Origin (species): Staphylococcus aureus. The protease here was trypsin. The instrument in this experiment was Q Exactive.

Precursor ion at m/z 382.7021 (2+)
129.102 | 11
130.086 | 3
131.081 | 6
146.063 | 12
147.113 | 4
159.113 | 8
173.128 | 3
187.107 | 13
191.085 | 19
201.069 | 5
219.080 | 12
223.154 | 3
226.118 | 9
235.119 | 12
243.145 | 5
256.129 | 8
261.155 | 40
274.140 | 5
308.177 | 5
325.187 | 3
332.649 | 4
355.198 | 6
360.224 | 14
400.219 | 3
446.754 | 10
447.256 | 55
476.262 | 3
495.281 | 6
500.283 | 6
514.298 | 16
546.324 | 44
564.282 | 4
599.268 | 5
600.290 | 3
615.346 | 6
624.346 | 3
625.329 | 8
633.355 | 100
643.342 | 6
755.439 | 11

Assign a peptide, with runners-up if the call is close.
1) MSVSVNK: secure, 99%

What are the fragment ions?
ion	m/z
y_1 +K	147.113
y_2 +N	261.155
y_3 +V	360.224
y_4 +S	447.256
y_5 +V	546.324
y_6 +S	633.355
b_2 +MS	219.080
y_1-H2O	129.102
y_1-NH3	130.086
y_2-H2O	243.145
y_6-H2O	615.346
y_6-H2O++	308.177
b_2-H2O	201.069
a_2	191.085
SV-CO internal	159.113
SV internal	187.107
SVS-H2O internal	256.129
SVS internal	274.140
VSVN internal	400.219

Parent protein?
Beta-ketoacyl-[acyl-carrier-protein] synthase III (fabH, P68795), residues 259 to 265.

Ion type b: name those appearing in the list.
b2.

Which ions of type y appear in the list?
y1, y2, y3, y4, y5 and y6.